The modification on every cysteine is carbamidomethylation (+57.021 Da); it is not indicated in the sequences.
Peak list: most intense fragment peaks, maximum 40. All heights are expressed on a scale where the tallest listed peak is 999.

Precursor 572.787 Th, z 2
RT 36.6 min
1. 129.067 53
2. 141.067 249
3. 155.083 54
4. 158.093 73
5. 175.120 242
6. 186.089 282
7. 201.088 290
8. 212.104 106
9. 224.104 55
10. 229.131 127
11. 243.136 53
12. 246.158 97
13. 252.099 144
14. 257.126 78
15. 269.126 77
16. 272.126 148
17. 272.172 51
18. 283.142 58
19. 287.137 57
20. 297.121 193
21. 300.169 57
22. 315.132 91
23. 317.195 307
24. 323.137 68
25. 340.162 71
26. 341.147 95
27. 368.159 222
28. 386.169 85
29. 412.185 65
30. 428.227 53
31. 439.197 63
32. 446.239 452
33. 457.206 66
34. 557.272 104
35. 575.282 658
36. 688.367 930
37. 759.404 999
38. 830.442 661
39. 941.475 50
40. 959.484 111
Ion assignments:
  129.067 GA internal
  158.093 a3
  175.120 y1
  186.089 b3
  201.088 AE internal
  229.131 y2-NH3
  243.136 LE internal
  246.158 y2
  272.126 AEA internal
  287.137 a4
  297.121 b4-H2O
  300.169 y3-NH3
  315.132 b4
  317.195 y3
  368.159 b5-H2O
  386.169 b5
  428.227 y4-H2O
  439.197 b6-H2O
  446.239 y4
  457.206 b6
  557.272 y5-H2O
  575.282 y5
  688.367 y6
  759.404 y7
  830.442 y8
  941.475 y9-H2O
  959.484 y9
Peptide: GGAEAALEEAAR
Probability correct: 99%
Mods: none; Elemental formula: C46H77N15O19; Share of listed intensity explained: 85%; Bond coverage: 9 of 11; From protein: Metallo-beta-lactamase domain-containing protein 1 (MBLAC1, A4D2B0); Location: 66-77; Residues the ladder does not order: G1-A3

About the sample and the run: The sample material stems from Homo sapiens. Fragmentation technique: HCD.